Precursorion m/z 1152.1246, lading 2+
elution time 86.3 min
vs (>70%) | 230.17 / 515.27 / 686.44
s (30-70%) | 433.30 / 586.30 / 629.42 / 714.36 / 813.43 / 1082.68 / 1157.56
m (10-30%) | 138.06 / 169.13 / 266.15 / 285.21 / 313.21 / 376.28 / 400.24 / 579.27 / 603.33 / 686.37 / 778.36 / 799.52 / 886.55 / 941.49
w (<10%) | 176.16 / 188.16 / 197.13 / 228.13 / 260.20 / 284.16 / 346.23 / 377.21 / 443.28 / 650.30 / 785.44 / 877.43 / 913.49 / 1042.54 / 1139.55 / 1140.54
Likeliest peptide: (tmt)-M(ox)SDAQVQTDPVSIGPVGK(tmt)
How sure: 0.99
Formula: C93[13C]8H169N23[15N]2O33S
Monoisotopic mass: 2302.2244 Da
Precursor error: +4.4 ppm
Intensity explained: 82%
Bonds covered: 12 of 17
Protein match: Breast carcinoma-amplified sequence 1 homolog (Bcas1, Q80YN3)
Order taken from the database: S2-D3, Q7-D9, P10-V11, P15-V16
Peak identities: intact tag (230.17); internal-PVS-H2O (266.15); internal-PVS (284.16); y1 (376.28); b1 (377.21); b2-CH4SO (400.24); y2 (433.30); b3-CH4SO (515.27); b3 (579.27); b4-CH4SO (586.30); y4 (629.42); b4 (650.30); y5 (686.44); b5-CH4SO (714.36); b5 (778.36); y6 (799.52); b6-CH4SO (813.43); b6 (877.43); y7 (886.55); b7-CH4SO (941.49); b8-CH4SO (1042.54); y9 (1082.68); b9-CH4SO (1157.56)

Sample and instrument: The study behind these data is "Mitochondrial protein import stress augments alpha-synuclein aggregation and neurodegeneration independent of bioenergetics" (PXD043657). This one is from Mus musculus. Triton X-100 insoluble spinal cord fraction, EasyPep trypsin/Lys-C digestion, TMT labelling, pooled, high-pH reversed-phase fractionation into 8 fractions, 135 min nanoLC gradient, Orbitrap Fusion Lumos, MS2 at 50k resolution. Conditions of this sample: material: spinal cord, Triton X-100 insoluble fraction; extract: 0.5% Triton X-100 insoluble fraction. Enzymatic digestion was performed using trypsin. The measurements were made on Orbitrap Fusion Lumos.